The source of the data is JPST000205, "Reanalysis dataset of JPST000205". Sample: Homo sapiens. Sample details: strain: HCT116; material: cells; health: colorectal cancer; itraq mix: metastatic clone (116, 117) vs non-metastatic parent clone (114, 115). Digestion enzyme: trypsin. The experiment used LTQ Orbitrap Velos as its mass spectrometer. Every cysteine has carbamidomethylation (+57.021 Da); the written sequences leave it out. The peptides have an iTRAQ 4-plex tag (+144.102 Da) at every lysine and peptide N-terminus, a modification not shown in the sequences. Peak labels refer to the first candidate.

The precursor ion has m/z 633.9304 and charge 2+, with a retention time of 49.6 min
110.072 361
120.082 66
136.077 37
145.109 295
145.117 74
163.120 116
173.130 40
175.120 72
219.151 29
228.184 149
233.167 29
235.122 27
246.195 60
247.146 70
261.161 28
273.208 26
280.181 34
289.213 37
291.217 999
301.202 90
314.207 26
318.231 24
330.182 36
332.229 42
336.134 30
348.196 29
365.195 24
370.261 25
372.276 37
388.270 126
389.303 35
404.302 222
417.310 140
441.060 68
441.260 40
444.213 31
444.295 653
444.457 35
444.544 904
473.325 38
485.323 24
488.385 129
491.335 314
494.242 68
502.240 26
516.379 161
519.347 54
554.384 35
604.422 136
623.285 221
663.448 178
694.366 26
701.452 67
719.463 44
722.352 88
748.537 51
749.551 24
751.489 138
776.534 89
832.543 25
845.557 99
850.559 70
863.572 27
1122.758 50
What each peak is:
291.217 → y1
404.302 → y2
491.335 → y3
604.422 → y4
751.489 → y5
850.559 → y6
417.310 → b1
516.379 → b2
663.448 → b3
776.534 → b4
863.572 → b5
273.208 → y1-H2O
473.325 → y3-H2O
832.543 → y6-H2O
845.557 → b5-H2O
488.385 → a2
748.537 → a4
314.207 → int. LSI
330.182 → int. FLS-H2O
348.196 → int. FLS
120.082 → imm(F)
145.109 → intact tag
749.551 → a4 13C
What it could be:
1. KVFLSIK (near certain)
Calculated mass: 1265.8437 Da
Backbone bonds with an ion: 6 of 6
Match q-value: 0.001
Protein: Pescadillo homolog (PES1, O00541)
Position in protein: 180-186
Taxon: Homo sapiens
Precursor neutral mass: 1265.846 Da